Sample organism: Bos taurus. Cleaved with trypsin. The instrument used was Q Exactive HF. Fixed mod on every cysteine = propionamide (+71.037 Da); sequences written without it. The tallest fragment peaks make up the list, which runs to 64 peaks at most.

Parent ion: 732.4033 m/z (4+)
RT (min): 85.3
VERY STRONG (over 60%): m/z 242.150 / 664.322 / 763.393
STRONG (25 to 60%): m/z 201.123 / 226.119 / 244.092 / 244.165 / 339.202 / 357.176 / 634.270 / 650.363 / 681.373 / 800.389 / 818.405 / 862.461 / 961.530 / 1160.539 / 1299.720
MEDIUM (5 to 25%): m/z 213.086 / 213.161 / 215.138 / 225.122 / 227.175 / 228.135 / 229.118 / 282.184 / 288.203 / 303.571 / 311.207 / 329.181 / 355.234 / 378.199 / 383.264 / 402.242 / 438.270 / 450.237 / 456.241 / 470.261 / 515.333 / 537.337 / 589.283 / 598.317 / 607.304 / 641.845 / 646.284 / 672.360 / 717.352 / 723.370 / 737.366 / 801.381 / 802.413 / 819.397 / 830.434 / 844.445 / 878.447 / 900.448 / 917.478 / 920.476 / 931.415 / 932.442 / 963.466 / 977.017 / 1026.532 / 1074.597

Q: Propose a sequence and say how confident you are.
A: LQDVFNTVGADIIQLPQIVVVGTQSSGK (firm, 99%)

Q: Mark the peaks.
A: 201.123 (internal TV); 213.161 (internal IV); 225.122 (b2-NH3); 226.119 (internal PQ); 227.175 (internal II); 228.135 (internal VGA); 229.118 (internal DI); 242.150 (b2); 244.092 (internal QD); 329.181 (a3); 339.202 (internal QLP); 355.234 (internal IIQ); 357.176 (b3); 378.199 (y4); 438.270 (internal PQIV); 456.241 (b4); 470.261 (internal DIIQ); 537.337 (internal PQIVV); 589.283 (y6-H2O); 607.304 (y6); 641.845 (y13-NH3++); 650.363 (y13++); 664.322 (y7); 717.352 (b6); 763.393 (y8); 800.389 (b7-H2O); 801.381 (b7-NH3); 818.405 (b7); 844.445 (y9-H2O); 862.461 (y9); 900.448 (b8-NH3); 917.478 (b8); 961.530 (y10); 1074.597 (y11); 1160.539 (b11); 1299.720 (y13)

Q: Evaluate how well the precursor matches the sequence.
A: The theoretical m/z is 732.4026, which gives an error of +1.0 ppm.